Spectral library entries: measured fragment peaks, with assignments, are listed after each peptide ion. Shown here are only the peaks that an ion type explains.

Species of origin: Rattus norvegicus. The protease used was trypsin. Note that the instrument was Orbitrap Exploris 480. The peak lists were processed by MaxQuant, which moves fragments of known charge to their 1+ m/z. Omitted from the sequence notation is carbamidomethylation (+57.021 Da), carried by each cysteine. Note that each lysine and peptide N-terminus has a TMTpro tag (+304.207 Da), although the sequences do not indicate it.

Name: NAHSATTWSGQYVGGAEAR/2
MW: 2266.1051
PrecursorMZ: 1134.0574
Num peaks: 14
110.071 12 imm H
175.118 29 y1
246.155 52 y2
305.214 12 intact tag
391.261 13 a1
419.256 100 b1
462.298 28 a2
490.293 70 b2
560.277 33 y6
599.356 40 a3
627.352 67 b3
714.384 42 b4
785.422 26 b5
886.468 16 b6
Posterior probability: 0.99

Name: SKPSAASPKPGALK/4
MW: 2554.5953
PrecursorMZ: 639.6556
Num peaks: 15
305.213 23 intact tag
412.778 5 b2++
451.319 23 y1
540.336 7 b5++
564.403 17 y2
575.855 8 b6++
635.396 9 parent-NH3++++
635.438 7 y3
659.936 6 y7++
692.461 8 y4
703.453 6 y8++
789.513 100 y5
824.546 7 b2
1237.735 24 b7
1767.088 19 b9
Posterior probability: 0.99

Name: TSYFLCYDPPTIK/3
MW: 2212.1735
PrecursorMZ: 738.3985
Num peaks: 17
120.080 31 imm F
136.075 29 imm Y
181.096 8 internal-PT-H2O
199.107 5 internal-PT
305.214 13 intact tag
439.127 11 internal-CYD
451.319 71 y1
493.293 11 b2
564.402 32 y2
638.342 6 b3-H2O
656.355 25 b3
665.450 12 y3
762.503 54 y4
775.428 6 a4
803.423 42 b4
859.554 100 y5
916.507 23 b5
Posterior probability: 0.99

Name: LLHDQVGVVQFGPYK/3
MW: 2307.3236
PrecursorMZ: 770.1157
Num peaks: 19
110.071 16 imm H
305.214 5 intact tag
334.722 8 b3++
418.297 20 b1
451.320 16 y1
525.797 6 b7-NH3++
531.383 11 b2
614.383 17 y2
711.435 38 y3
768.457 35 y4
783.468 53 b4
883.530 34 a5
911.525 87 b5
915.526 29 y5
982.599 27 a6
1010.593 29 b6
1067.614 100 b7
1138.689 24 a8
1166.684 36 b8
Posterior probability: 0.99